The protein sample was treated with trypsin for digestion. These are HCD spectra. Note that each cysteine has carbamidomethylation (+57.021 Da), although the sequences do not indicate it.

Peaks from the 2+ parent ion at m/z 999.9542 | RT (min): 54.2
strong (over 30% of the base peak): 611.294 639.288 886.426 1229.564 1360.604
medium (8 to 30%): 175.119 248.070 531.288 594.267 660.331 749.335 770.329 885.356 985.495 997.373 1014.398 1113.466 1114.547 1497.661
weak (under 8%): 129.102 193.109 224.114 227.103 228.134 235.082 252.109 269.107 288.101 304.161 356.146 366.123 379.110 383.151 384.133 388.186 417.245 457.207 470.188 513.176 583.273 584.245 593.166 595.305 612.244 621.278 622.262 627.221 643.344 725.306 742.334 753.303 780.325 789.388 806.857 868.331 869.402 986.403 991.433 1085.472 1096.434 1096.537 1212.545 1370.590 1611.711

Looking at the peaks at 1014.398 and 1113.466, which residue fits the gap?
The gap equals 99.068 and corresponds to valine (V), which has a residue mass of 99.068.

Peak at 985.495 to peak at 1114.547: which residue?
The residue matching the gap of 129.052 is glutamate (E), residue mass 129.043.

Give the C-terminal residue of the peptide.
R, arginine.

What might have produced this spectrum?
(-17.03)-QYLNHMDEVPEENLER
Chance of being right: 90%

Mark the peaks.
{"y1": 175.12, "NH-CO internal": 224.11, "PE internal": 227.10, "LN internal": 228.13, "NH internal": 252.11, "HM internal": 269.11, "y2": 304.16, "PEE internal": 356.15, "NHM internal": 383.15, "HMD internal": 384.13, "b3": 388.19, "y3": 417.25, "PEEN internal": 470.19, "HMDE internal": 513.18, "y4": 531.29, "PEENL internal": 583.27, "a5": 611.29, "b5-H2O": 621.28, "b5-NH3": 622.26, "b5": 639.29, "y5": 660.33, "a6": 742.33, "y12^2": 749.34, "b6-NH3": 753.30, "b6": 770.33, "b7-NH3": 868.33, "y7-NH3": 869.40, "b7": 885.36, "y7": 886.43, "y8": 985.50, "a8": 986.40, "prec-NH3^2": 991.43, "b8-NH3": 997.37, "b8": 1014.40, "a9": 1085.47, "b9-NH3": 1096.43, "b9": 1113.47, "y9": 1114.55, "y10-NH3": 1212.55, "y10": 1229.56, "y11": 1360.60, "y12": 1497.66, "y13": 1611.71}

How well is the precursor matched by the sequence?
The calculated m/z is 999.9467, so the error is +7.5 ppm.